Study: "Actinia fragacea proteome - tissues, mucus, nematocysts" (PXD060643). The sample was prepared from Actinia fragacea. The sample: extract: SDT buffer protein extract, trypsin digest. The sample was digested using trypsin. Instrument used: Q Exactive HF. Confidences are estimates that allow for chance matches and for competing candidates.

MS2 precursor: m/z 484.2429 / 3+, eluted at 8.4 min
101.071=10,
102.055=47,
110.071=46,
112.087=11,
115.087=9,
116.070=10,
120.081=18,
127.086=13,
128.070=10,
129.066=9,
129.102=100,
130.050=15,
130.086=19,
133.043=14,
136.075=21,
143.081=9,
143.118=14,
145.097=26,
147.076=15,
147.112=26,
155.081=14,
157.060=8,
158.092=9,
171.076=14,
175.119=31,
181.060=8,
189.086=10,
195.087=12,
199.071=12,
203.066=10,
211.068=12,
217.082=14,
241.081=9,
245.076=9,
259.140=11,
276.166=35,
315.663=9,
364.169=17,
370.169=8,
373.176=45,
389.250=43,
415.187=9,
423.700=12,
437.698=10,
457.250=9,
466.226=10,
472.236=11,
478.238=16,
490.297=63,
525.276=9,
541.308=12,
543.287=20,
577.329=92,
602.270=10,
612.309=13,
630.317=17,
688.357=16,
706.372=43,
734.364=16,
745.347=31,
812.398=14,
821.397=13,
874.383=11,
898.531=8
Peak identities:
y1 175.119
y2 276.166
y3 389.250
y4 490.297
y5 577.329
y6 706.372
y7 821.397
b4 543.287
b5 630.317
b5++ 315.663
b6 745.347
b6++ 373.176
b7 874.383
b7++ 437.698
y1-NH3 158.092
y2-NH3 259.140
y6-H2O 688.357
b4-H2O 525.276
b5-H2O 612.309
b6-H2O++ 364.169
parent-H2O+++ 478.238
internal-ST-H2O 171.076
internal-ST 189.086
internal-ES-H2O 199.071
internal-SD 203.066
internal-ES 217.082
internal-DE 245.076
imm(E) 102.055
imm(R-NH3) 112.087
ID: RKEESDESTLTR
P(correct): 99%
PTMs: none
Chemical formula: C57H99N19O25
Calculated monoisotopic mass: 1449.7059 Da
Observed mass: 1449.707 Da
Stretches of unproven order: R1-E4